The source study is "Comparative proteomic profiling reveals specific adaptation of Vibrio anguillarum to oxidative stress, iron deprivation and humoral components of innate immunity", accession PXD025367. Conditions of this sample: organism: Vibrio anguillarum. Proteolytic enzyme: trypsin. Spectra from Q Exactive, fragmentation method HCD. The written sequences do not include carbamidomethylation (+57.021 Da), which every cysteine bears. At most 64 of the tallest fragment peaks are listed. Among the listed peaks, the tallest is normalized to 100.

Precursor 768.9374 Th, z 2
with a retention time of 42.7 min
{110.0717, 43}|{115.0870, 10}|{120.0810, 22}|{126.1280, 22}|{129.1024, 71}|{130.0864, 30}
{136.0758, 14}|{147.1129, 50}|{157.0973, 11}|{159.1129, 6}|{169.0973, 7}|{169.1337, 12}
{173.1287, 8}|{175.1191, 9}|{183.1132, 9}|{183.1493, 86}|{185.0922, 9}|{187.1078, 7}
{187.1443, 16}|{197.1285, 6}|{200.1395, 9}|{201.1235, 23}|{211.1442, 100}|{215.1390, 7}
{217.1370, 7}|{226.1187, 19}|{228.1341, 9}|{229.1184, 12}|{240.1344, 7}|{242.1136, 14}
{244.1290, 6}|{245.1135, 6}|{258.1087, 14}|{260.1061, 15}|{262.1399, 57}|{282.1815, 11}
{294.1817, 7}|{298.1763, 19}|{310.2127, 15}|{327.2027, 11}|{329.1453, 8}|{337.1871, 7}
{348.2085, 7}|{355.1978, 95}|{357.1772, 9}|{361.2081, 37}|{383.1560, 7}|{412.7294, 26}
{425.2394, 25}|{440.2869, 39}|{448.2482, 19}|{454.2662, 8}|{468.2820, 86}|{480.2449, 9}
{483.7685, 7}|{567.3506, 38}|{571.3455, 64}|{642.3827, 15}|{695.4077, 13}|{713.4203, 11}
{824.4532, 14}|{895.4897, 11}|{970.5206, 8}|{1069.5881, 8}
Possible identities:
#1 QLDEPKLERRPR	85%
#2 none of these	15%
Molecular formula: C65H113N23O20 | Mass error: +4.6 ppm | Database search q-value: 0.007 | Precursor neutral mass: 1535.860 Da | Order not fixed by the main ion series: Q1-D3, E4-L7, E8-P11
Peak labels: y1 (175.1191), y5 (713.4203), b3 (357.1772), b7 (824.4532), b7^2 (412.7294), y4-NH3 (567.3506), y5-H2O (695.4077)